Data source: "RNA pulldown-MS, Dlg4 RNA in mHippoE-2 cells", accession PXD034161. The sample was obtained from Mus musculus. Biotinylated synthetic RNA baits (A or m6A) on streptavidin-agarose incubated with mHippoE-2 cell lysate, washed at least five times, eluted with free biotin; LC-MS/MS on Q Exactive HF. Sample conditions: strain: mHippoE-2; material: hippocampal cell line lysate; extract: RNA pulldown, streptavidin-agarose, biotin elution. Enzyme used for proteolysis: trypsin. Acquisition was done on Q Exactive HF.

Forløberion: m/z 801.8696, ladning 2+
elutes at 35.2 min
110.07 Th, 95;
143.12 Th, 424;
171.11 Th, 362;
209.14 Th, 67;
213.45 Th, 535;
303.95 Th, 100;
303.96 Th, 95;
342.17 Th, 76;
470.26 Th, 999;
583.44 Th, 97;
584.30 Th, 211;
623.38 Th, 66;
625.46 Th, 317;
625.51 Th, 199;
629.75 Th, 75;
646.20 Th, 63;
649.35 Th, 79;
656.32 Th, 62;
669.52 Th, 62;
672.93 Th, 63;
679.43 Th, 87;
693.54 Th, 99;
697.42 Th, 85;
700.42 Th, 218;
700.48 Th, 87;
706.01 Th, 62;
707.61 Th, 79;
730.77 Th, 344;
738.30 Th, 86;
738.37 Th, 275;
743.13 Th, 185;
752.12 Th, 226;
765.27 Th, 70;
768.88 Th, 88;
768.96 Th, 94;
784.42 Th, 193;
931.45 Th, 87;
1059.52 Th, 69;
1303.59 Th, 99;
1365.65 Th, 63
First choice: AVEDEQM(+15.99)TVNPPEK [99%]
Share of listed intensity explained: 37%
Taxon: Mus musculus
Measured neutral mass: 1601.725 Da
Order not fixed by the main ion series: A1-V2, D4-E5, T8-V9, P11-K14
Explained peaks: 470.26 [y4] | 584.30 [y5] | 784.42 [y7] | 931.45 [y8] | 1059.52 [y9] | 1303.59 [y11] | 171.11 [b2] | 143.12 [a2]